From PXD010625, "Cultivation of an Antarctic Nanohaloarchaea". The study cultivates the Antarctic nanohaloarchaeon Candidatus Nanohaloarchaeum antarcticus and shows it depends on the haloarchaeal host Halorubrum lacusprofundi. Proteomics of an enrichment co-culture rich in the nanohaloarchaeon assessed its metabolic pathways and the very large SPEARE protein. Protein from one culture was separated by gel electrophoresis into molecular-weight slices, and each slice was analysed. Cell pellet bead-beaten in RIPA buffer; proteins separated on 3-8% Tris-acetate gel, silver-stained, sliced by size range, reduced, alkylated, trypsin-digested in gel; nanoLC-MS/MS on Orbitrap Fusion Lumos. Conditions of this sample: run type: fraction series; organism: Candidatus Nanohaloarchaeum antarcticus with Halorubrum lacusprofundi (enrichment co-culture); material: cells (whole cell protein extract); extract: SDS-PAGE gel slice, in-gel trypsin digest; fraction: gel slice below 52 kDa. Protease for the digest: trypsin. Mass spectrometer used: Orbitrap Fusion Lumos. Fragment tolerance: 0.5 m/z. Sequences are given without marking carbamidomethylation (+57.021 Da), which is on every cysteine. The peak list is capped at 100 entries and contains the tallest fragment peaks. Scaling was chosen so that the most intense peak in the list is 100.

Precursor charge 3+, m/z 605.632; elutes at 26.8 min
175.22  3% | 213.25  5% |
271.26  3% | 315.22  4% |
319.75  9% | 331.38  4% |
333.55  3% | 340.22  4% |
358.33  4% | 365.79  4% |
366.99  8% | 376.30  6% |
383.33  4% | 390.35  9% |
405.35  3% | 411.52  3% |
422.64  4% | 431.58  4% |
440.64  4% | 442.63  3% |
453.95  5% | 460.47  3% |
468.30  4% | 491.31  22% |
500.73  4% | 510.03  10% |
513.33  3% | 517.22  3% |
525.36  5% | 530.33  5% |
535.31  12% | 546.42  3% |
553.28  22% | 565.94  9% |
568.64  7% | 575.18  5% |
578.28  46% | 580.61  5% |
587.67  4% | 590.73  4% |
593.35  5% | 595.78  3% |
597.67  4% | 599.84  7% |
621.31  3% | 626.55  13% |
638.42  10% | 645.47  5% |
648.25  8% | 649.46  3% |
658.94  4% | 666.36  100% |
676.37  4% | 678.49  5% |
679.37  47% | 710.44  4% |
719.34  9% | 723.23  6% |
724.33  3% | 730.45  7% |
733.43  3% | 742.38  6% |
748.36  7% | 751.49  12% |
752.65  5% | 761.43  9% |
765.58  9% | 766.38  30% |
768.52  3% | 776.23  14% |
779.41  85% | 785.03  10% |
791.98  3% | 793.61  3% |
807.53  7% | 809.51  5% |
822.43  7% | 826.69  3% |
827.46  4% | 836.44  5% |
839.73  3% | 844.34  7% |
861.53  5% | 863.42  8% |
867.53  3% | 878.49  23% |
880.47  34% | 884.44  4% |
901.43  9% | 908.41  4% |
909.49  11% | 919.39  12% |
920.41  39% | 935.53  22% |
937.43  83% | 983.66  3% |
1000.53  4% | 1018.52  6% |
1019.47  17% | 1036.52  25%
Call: GGHDSVIIVGNSTSGCVR, 0.99
Modifications: only the fixed ones; Matched intensity: 63%; Bonds covered: 10 of 17; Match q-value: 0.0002; Precursor neutral mass: 1813.874 Da; Order not shown by the fragments: G1-V6, G15-V17
Peak identities: [(175.22, "y1"), (390.35, "b8++"), (468.30, "b10++"), (491.31, "y4"), (535.31, "b6-H2O"), (553.28, "b6"), (578.28, "y5"), (648.25, "b7-H2O"), (666.36, "b7"), (679.37, "y6"), (748.36, "y7-H2O"), (751.49, "a8"), (761.43, "b8-H2O"), (766.38, "y7"), (779.41, "b8"), (863.42, "y8-NH3"), (878.49, "b9"), (880.47, "y8"), (919.39, "y9-H2O"), (920.41, "y9-NH3"), (935.53, "b10"), (937.43, "y9"), (1019.47, "y10-NH3"), (1036.52, "y10")]